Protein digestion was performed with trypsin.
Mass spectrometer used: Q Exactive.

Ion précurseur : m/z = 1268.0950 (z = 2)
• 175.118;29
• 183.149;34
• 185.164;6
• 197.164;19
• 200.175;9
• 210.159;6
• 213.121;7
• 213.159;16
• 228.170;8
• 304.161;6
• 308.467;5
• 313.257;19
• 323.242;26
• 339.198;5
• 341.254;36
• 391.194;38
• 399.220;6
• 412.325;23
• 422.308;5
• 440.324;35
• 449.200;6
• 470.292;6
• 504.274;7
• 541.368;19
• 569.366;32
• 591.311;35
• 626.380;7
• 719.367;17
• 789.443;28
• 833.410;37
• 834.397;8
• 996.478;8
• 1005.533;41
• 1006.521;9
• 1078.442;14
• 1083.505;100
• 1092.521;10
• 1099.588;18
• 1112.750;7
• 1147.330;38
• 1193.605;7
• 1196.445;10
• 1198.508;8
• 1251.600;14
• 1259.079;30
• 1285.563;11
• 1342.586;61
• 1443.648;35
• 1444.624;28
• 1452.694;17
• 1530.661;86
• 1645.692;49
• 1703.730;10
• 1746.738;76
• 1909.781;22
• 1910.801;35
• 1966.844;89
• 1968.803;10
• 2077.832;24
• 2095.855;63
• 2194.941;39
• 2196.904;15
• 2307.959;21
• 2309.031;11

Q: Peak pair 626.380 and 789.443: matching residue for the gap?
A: Taking the difference yields 163.063, in agreement with tyrosine (Y), residue mass 163.063.

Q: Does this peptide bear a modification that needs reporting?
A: No.

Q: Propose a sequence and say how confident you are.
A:
1. KVIVEGYTDSTGSDSYNQSLSER 99%

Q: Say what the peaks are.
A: y1 175.118, internal VI-28 185.164, a2 200.175, b2-18 210.159, internal VI 213.159, b2 228.170, y2 304.161, a3 313.257, b3-18 323.242, b3 341.254, y3 391.194, a4 412.325, b4-18 422.308, b4 440.324, internal VEGY 449.200, y4 504.274, a5 541.368, b5 569.366, y5 591.311, b6 626.380, y6 719.367, b7 789.443, y7 833.410, y8 996.478, b9 1005.533, y9 1083.505, b11 1193.605, p-18^2 1259.079, y11 1285.563, y12 1342.586, y13 1443.648, b14 1452.694, y14 1530.661, y15 1645.692, y16 1746.738, y17 1909.781, y17 13C 1910.801, y18 1966.844, y19-18 2077.832, y19 2095.855, y20 2194.941